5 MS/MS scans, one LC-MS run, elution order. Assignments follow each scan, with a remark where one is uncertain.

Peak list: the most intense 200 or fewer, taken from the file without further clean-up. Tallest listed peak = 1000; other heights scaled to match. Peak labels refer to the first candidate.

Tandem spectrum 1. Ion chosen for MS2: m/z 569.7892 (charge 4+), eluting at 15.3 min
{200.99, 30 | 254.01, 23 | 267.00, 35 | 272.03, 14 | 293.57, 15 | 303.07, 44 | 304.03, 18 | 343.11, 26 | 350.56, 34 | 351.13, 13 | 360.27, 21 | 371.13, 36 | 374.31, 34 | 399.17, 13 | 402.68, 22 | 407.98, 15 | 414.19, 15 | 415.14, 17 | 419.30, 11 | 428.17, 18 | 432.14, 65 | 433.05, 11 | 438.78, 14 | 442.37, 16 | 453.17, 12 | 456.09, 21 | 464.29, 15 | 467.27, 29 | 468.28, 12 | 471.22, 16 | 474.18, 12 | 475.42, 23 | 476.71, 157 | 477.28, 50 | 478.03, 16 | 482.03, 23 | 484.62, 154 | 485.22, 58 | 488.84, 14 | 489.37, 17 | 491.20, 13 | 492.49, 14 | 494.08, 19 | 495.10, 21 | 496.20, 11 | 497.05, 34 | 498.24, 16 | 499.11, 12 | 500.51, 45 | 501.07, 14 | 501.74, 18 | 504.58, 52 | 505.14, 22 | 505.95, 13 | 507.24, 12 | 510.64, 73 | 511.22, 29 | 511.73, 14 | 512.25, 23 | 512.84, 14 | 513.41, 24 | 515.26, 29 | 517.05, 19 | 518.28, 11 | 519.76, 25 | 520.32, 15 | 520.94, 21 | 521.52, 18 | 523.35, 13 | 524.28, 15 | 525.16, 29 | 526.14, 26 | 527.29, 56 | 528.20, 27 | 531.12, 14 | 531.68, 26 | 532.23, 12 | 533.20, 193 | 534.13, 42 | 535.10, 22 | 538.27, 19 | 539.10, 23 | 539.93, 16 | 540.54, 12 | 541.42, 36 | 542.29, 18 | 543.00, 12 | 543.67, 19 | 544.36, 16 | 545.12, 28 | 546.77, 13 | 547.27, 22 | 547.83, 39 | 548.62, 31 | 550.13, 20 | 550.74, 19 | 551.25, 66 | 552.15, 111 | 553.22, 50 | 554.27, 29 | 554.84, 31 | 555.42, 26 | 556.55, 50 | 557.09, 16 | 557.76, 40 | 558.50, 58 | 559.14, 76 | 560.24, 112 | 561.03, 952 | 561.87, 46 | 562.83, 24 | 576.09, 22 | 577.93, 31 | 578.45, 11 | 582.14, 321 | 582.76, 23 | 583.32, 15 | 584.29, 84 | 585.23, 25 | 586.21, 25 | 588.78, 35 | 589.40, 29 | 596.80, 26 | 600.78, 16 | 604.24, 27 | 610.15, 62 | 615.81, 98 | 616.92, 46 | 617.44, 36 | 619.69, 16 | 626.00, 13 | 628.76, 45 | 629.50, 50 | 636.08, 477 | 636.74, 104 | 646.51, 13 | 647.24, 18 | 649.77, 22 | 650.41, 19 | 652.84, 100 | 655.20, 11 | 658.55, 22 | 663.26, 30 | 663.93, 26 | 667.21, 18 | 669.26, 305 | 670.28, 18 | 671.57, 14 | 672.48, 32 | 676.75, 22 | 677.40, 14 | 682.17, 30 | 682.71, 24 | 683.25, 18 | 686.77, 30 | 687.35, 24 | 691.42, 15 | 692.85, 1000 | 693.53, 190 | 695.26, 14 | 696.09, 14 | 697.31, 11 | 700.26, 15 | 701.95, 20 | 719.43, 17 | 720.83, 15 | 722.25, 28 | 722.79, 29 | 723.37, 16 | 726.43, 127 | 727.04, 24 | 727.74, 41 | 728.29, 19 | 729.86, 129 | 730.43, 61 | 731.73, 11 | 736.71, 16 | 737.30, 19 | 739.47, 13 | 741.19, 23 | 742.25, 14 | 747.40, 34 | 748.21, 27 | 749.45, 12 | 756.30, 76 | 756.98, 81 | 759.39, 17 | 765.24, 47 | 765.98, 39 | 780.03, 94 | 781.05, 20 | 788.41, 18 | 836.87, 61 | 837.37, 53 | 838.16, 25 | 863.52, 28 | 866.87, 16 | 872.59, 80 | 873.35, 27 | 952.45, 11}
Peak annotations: none
Best candidate: unknown

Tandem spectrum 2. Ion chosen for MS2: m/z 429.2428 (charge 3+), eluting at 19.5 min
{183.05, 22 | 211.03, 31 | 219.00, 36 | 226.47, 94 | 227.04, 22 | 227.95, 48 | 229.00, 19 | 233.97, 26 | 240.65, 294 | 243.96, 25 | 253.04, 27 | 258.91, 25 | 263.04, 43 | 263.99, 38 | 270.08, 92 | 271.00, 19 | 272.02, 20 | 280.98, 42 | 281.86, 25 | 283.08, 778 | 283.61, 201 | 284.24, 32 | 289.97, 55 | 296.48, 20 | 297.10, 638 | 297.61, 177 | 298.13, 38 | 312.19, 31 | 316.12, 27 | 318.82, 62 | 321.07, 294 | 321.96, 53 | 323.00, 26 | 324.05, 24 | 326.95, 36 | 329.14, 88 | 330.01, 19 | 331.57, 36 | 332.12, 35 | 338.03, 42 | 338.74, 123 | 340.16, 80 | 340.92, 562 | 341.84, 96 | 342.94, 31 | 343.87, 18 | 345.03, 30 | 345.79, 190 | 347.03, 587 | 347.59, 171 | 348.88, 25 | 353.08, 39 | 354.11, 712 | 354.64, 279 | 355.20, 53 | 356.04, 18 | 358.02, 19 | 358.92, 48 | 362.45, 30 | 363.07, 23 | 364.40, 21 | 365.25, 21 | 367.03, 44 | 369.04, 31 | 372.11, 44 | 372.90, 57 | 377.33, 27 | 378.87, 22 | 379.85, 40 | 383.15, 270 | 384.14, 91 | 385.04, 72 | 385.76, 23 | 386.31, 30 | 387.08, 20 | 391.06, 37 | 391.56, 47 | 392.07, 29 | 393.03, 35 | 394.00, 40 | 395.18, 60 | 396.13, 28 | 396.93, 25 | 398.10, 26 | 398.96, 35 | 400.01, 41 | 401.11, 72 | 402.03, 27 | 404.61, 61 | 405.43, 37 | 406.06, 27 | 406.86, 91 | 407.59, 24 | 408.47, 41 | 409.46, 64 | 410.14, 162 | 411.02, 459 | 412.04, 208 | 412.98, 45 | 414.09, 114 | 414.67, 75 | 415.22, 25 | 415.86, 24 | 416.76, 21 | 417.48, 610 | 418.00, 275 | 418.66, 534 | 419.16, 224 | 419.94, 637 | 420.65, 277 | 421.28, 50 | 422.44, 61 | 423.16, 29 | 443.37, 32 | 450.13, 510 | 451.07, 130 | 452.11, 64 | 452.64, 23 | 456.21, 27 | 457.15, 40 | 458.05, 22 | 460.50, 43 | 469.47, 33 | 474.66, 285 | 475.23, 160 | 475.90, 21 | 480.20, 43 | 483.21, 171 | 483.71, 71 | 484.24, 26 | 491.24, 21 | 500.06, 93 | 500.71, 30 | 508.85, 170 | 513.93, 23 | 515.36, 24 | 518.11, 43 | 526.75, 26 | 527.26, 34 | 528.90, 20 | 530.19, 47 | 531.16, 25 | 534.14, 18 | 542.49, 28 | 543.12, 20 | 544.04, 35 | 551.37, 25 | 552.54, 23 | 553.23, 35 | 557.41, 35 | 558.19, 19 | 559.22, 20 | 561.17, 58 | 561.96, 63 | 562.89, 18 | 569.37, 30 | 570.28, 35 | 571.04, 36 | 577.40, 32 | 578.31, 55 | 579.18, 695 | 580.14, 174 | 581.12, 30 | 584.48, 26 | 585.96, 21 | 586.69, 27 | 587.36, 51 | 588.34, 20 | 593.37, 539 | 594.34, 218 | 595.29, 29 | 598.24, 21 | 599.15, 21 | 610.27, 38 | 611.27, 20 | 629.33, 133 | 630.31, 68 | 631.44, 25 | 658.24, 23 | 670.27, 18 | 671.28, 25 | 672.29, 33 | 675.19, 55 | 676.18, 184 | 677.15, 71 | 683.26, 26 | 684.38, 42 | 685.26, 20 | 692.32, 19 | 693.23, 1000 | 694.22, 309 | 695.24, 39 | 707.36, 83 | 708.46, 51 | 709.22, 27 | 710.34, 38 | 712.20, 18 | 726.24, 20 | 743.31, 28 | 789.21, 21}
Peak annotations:
y3	321.07
y4	450.13
y5	579.18
y6	693.23
y6^2	347.03
y9^2	508.85
b2	270.08
b3	383.15
b4^2	240.65
b5	593.37
b5^2	297.10
b6	707.36
b6^2	354.11
b8^2	483.21
y6-17	676.18
b3 isotope	384.14
y4 isotope	451.07
y5 isotope	580.14
b5 isotope	594.34
y6-17 isotope	677.15
y6 isotope	694.22
Best candidate: IRIPLNEESSK (confidence 0.98)
Monoisotopic mass: 1284.7038 Da

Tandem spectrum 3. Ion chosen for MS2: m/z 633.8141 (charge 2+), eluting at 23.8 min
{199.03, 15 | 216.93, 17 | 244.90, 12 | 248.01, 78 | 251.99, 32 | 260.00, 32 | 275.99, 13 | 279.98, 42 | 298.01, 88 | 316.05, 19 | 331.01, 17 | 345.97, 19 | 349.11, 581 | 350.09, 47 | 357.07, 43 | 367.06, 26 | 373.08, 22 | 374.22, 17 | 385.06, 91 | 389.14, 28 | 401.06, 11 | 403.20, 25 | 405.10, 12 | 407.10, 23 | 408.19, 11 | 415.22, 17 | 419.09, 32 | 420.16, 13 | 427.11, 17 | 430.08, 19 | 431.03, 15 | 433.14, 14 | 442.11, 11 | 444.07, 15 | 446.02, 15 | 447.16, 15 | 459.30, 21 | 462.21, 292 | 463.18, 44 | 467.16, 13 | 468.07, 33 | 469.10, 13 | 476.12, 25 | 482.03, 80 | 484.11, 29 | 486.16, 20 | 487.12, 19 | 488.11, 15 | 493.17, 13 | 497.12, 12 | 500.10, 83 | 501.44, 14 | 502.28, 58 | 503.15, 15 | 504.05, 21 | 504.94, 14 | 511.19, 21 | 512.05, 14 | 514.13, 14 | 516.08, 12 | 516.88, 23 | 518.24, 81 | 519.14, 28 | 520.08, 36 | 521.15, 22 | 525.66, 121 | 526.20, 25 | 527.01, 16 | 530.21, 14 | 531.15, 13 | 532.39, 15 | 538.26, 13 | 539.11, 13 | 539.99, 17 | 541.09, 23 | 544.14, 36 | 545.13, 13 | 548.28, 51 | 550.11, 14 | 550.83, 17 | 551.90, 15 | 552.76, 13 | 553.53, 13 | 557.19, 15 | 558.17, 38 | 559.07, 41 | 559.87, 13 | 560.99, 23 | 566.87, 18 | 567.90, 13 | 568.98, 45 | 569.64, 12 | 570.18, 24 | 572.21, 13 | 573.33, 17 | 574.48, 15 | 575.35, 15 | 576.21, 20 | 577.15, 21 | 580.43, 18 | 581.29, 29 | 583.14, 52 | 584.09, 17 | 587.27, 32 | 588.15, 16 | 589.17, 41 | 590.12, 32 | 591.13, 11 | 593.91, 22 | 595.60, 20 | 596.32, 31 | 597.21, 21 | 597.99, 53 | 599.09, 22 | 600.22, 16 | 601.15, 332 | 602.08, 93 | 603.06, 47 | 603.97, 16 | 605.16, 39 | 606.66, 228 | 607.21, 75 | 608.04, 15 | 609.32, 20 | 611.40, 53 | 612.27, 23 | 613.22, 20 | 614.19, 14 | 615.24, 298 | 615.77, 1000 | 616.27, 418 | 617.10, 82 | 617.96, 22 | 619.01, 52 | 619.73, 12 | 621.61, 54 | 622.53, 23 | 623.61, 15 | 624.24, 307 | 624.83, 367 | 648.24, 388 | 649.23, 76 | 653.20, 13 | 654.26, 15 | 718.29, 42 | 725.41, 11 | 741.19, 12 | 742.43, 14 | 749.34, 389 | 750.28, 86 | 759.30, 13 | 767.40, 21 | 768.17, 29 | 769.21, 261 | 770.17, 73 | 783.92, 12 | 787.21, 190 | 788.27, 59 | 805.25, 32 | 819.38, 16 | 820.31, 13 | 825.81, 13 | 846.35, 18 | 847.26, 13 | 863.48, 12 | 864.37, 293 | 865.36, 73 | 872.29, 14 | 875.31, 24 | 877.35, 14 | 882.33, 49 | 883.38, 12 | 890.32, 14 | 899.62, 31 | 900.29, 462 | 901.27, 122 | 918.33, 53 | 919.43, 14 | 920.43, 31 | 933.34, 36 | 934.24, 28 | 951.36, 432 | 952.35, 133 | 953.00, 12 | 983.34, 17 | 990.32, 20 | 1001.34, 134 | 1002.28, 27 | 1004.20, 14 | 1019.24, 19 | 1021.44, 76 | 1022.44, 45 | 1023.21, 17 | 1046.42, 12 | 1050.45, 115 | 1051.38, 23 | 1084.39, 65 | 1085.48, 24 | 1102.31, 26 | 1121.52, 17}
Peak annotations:
y2	248.01
y3	349.11
y4	462.21
y5	648.24
y6	749.34
y7	864.37
y8	951.36
y9	1050.45
y9^2	525.66
b5	518.24
b7	805.25
b8	918.33
y8-18	933.34
b3-18	298.01
b4-18	385.06
b5-18	500.10
b6-18	601.15
b7-18	787.21
b8-18	900.29
b9-18	1001.34
precursor-18^2	624.83
y3 isotope	350.09
y4 isotope	463.18
b5 isotope	519.14
b6-18 isotope	602.08
y5 isotope	649.23
y6 isotope	750.28
b7-18 isotope	788.27
y7 isotope	865.36
b8-18 isotope	901.27
b8 isotope	919.43
y8 isotope	952.35
b9-18 isotope	1002.28
y9 isotope	1051.38
Best candidate: ESVSDTWITTK (confidence 0.99)
Monoisotopic mass: 1265.6139 Da

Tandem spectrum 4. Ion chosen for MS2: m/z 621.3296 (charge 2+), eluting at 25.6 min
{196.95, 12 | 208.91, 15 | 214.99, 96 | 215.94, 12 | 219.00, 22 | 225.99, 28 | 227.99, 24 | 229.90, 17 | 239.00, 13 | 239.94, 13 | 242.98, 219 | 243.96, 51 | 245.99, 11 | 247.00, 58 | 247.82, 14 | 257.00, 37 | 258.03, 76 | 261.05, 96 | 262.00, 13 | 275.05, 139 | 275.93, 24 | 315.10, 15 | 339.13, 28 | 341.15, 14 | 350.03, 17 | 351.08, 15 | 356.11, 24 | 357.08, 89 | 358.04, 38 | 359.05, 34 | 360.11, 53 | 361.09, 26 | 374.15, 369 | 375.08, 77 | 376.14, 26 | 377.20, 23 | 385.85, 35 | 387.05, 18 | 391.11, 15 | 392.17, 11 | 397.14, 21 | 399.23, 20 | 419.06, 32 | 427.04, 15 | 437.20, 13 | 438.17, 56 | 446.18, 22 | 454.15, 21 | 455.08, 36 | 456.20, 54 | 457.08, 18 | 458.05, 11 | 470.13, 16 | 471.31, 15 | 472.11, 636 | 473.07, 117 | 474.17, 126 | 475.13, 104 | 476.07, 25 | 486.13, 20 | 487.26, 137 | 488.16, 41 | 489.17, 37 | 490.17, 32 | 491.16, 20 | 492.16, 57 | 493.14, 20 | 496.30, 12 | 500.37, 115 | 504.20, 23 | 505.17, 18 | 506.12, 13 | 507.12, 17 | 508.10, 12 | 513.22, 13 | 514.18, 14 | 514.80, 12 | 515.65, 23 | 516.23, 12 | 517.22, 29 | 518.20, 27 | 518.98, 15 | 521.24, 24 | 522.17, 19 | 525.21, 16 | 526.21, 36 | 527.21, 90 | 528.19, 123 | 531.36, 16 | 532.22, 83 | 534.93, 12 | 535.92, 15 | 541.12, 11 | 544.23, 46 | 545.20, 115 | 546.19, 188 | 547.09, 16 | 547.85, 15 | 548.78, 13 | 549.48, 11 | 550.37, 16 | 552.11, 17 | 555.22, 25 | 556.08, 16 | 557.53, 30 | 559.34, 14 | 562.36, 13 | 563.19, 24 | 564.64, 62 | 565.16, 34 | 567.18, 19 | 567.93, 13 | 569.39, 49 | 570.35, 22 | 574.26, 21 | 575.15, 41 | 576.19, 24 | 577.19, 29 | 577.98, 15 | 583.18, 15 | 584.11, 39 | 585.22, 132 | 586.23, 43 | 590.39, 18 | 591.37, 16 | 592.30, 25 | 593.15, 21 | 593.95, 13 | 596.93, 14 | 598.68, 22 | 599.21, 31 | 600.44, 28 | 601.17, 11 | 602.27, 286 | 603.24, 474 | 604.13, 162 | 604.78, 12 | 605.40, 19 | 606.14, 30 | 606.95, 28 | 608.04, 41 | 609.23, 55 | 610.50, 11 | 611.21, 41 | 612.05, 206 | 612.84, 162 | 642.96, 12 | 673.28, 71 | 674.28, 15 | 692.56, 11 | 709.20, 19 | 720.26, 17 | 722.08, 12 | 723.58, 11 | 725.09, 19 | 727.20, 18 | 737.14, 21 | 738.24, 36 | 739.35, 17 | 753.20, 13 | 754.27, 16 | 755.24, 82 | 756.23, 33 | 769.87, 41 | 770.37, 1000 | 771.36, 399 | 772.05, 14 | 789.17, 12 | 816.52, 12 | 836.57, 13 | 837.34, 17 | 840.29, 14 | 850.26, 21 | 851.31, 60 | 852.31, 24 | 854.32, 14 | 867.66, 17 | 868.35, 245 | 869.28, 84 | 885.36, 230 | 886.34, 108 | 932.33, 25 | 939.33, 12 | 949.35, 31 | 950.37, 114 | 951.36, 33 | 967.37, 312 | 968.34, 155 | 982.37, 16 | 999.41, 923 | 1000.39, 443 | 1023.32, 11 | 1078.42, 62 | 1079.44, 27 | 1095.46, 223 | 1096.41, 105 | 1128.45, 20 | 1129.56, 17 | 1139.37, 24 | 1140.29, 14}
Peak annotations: none
Best candidate: no reliable match

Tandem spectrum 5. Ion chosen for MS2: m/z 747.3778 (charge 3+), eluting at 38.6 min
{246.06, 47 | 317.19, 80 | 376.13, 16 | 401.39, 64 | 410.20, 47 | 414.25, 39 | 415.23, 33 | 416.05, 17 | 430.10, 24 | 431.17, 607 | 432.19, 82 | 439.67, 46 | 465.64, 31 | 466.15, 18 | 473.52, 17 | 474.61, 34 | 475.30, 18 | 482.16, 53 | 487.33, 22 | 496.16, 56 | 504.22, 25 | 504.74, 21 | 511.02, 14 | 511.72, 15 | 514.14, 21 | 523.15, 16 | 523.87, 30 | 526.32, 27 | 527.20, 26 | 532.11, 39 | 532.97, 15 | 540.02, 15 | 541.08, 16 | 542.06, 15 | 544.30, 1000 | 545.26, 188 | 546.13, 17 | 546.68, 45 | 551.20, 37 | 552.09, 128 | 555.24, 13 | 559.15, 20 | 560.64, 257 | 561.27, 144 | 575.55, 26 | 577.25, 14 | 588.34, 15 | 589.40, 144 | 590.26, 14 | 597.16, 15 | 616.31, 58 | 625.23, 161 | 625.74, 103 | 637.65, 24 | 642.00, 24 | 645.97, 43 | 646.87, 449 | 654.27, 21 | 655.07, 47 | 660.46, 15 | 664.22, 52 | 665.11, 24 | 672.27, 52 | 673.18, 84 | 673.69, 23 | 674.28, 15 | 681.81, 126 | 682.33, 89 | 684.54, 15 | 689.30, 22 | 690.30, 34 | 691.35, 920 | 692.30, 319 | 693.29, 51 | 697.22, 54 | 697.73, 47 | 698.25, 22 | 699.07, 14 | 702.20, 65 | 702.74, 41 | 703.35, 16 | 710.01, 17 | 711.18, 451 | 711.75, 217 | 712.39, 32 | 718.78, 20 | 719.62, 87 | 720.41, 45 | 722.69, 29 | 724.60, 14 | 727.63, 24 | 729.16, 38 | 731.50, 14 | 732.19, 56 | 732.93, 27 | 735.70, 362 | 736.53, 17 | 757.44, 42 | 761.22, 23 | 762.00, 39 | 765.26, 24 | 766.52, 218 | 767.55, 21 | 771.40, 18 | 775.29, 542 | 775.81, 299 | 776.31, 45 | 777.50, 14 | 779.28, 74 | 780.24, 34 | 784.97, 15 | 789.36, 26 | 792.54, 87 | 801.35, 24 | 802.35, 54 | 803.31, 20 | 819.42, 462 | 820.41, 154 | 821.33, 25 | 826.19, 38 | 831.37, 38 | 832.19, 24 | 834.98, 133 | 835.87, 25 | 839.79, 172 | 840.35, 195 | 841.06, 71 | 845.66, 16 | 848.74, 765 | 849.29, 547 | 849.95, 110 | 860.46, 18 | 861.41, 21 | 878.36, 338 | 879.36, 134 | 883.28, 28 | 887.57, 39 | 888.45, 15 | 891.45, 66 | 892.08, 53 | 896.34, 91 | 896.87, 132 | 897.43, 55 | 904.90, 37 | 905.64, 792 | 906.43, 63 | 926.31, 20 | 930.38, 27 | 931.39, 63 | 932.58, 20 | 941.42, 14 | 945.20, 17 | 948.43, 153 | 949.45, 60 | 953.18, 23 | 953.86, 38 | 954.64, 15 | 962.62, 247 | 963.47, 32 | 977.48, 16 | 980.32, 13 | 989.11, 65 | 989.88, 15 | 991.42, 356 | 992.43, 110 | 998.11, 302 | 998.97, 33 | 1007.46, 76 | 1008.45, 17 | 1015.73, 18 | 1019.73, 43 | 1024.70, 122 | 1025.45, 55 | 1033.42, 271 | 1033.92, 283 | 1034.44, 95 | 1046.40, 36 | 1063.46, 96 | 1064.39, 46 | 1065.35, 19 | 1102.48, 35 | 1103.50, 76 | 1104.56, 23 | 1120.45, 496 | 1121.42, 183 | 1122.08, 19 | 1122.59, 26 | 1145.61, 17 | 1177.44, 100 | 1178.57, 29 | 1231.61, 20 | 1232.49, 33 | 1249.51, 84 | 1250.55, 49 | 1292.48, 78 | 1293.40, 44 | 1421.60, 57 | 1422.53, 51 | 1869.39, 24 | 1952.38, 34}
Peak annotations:
y2	246.06
y4	431.17
y5	544.30
y6	673.18
y8	891.45
y12	1292.48
y12^2	646.87
b5	552.09
b9	948.43
b14^2	711.18
b16^2	848.74
b17^2	905.64
b19^2	998.11
b20^2	1033.92
y5-18	526.32
b15-18^2	775.29
b20-18^2	1024.70
b16-17^2 or b16-18^2	840.35
b17-18^2 or b17-17^2	896.87
y4 isotope	432.19
y5 isotope	545.26
b9 isotope	949.45
y12 isotope	1293.40
Best candidate: MHAIVLADPSQADAFELGQAR (confidence 0.80)

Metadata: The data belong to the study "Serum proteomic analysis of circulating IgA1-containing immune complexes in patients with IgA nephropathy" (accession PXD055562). The study asks which serum proteins travel with IgA1 in circulating immune complexes in IgA nephropathy. Serum IgA1 from patients and healthy controls was purified and separated by size exclusion chromatography into three molecular forms: immune complexes, polymeric IgA1 and monomeric IgA1. Each form was proteolytically digested and its proteome profiled by LC-MS. Conditions of this sample: organism: Homo sapiens; material: blood serum; extract: polymeric IgA1 fraction. Digestion of the proteins employed trypsin. These spectra were measured on LTQ Orbitrap Velos. MS2 resolution: low (0.5 m/z tolerance).